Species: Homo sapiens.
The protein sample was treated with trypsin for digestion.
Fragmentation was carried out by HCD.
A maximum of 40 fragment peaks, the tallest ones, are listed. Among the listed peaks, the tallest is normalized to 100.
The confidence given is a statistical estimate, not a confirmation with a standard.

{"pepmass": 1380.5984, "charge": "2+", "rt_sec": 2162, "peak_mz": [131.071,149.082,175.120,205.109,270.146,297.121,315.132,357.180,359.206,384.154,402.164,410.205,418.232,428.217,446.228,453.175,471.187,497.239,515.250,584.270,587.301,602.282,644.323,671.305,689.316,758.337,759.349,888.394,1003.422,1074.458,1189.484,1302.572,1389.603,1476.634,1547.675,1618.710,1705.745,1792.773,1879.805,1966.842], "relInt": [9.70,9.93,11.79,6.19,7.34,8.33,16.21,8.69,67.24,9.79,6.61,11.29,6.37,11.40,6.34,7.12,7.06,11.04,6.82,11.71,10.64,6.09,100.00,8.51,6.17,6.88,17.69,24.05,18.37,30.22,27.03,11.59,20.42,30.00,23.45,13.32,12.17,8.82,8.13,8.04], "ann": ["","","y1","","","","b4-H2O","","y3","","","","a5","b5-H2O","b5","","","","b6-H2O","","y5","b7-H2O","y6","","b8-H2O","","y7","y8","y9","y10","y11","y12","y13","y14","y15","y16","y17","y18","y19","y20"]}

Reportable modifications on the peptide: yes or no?
Negative.

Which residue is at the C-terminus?
It is arginine (R).

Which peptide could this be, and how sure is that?
  ASSSLSSSSSSSSAASSLDADEDGPMPSR [99%]

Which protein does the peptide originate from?
BRD4-interacting chromatin-remodeling complex-associated protein (BICRA, Q9NZM4), residues 1264 to 1292.

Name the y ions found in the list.
y1, y3, y5, y6, y7, y8, y9, y10, y11, y12, y13, y14, y15, y16, y17, y18, y19 and y20.

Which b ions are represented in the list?
b5.

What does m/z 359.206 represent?
The ion y3 accounts for m/z 359.206: the last 3 residues (PSR), charge 1+.